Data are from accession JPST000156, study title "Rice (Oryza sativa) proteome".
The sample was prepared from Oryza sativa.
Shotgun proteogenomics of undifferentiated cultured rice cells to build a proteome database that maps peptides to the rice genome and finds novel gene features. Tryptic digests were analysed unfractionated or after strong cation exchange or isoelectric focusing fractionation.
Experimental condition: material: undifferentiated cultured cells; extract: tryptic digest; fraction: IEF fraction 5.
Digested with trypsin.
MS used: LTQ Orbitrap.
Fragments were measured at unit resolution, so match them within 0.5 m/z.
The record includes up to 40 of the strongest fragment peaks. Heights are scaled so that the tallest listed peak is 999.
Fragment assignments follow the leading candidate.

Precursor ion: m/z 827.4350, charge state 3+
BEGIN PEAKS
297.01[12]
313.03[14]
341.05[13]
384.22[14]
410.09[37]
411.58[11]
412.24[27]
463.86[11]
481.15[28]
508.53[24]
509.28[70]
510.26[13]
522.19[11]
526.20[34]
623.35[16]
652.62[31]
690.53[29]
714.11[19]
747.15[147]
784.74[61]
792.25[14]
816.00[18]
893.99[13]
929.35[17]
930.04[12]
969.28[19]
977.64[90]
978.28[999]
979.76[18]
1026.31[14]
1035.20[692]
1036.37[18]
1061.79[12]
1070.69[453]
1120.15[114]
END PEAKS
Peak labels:
978.28,y17^2
652.62,y17^3
1035.20,y18^2 +N
690.53,y18^3
1070.69,y19^2 +A
1120.15,y20^2 +V
747.15,y20^3
412.24,b5
526.20,b6 +N
509.28,b6-NH3
510.26,b6-NH3 M+1
Leading candidate: GAIVANPNC(+57.02)STIIC(+57.02)LMAATPLHR
ID confidence: 0.90
Competing matches: none
Elemental formula: C105H178N32O31S3
Error: +13.4 ppm